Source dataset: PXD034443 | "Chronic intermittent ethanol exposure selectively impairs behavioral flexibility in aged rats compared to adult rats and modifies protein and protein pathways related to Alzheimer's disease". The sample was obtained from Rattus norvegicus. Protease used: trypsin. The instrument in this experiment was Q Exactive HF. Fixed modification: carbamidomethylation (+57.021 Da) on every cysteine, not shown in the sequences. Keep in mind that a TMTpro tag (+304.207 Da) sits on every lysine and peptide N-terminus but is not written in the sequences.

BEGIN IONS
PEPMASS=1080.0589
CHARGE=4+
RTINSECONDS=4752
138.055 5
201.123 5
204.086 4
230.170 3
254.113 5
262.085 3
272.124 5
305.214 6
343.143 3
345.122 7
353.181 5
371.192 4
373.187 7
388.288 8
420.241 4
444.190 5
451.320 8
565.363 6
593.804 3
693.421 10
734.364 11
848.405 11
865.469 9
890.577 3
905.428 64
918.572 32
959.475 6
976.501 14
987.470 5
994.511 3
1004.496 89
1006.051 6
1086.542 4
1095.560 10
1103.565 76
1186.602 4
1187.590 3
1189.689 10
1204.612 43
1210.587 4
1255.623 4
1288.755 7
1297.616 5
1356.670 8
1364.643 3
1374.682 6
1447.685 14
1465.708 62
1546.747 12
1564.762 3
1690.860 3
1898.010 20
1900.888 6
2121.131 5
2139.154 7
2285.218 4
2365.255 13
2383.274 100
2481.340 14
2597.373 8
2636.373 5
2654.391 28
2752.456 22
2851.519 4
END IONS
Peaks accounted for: 451.320 y1; 565.363 y2; 693.421 y3; 865.469 y5; 994.511 y6; 1095.560 y7; 1210.587 y8; 1297.616 y9; 1898.010 y12; 1006.051 y13++; 2139.154 y14; 2383.274 y16; 2597.373 y18; 2654.391 y19; 420.241 b1; 734.364 b4; 848.405 b5; 905.428 b6; 1004.496 b7; 1103.565 b8; 1204.612 b9; 1364.643 b10; 1564.762 b12; 976.501 y6-H2O; 2121.131 y14-H2O; 2365.255 y16-H2O; 2636.373 y19-H2O; 987.470 b7-NH3; 1086.542 b8-NH3; 1186.602 b9-H2O; 1187.590 b9-NH3; 1447.685 b11-H2O; 1546.747 b12-H2O; 201.123 VT internal; 262.085 TC internal; 272.124 VGD internal; 371.192 VVGD internal; 373.187 PFQ internal; 918.572 PFQLK internal; 305.214 intact tag
Leading candidate: DQGENGVVTCTVVGDVPFQLKPASDTEGDQNK, 0.99
Chemical formula: C166[13C]21H301N43[15N]6O64S; Calculated mass: 4316.2052 Da; Precursor error: +0.3 ppm; Share of listed intensity explained: 77%; Backbone bonds with an ion: 23 of 31; From protein: Protocadherin 7 (Pcdh7, A0A8I6AB03); Precursor neutral mass: 4316.206 Da; Residues the ladder does not order: Q2-E4, T11-V12, D15-V16, P17-F18, K21-A23, G28-D29